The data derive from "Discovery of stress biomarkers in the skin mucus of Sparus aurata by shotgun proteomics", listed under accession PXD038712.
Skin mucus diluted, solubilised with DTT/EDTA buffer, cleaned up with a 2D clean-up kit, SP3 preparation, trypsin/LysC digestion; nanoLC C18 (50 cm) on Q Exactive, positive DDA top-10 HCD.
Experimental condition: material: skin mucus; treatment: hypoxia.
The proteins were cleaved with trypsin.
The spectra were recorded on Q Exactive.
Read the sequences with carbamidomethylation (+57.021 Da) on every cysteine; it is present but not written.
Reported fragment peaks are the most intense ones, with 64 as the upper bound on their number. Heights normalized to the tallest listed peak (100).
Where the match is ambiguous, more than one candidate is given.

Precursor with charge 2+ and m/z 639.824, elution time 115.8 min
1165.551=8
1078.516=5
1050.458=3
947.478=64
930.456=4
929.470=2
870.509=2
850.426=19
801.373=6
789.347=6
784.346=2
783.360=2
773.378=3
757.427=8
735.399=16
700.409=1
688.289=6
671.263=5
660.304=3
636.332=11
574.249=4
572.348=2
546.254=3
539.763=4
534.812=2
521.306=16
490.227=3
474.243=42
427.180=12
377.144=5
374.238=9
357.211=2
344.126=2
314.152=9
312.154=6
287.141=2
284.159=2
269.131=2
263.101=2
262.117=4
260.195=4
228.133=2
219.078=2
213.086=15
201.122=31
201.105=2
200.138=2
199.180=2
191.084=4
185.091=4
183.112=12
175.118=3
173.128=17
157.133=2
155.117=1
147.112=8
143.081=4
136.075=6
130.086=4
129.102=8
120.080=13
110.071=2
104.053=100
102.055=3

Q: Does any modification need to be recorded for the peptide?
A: Nope.

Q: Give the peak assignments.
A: 104.053: immonium M, 120.080: immonium F, 129.102: y1-18, 130.086: y1-17, 147.112: y1, 173.128: a2, 183.112: b2-18, 185.091: internal PD-28, 191.084: internal SM-28, 200.138: internal NL-28, 201.122: b2, 213.086: internal PD, 219.078: internal SM, 228.133: internal NL, 260.195: y2, 262.117: internal FN, 263.101: internal DF, 312.154: internal PDV, 314.152: b3-18, 344.126: internal MPD, 357.211: y3-17, 374.238: y3, 377.144: internal DFN, 427.180: internal PDVD, 474.243: y8^2, 490.227: internal DFNL, 521.306: y4, 539.763: y9^2, 574.249: internal PDVDF, 636.332: y5, 688.289: internal PDVDFN, 735.399: y6, 850.426: y7, 929.470: y8-18, 930.456: y8-17, 947.478: y8, 1078.516: y9, 1165.551: y10

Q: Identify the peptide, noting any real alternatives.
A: {"ISMPDVDFNLK": "99%"}

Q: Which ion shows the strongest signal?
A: The m/z 104.053 peak is immonium M, meaning the immonium ion of methionine.

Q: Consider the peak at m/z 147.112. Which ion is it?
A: The m/z 147.112 peak is y1, meaning the last residue (K), charge 1+.

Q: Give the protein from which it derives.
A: AHNAK nucleoprotein (AHNAK, A0A671VWS5), residues 2286 to 2296.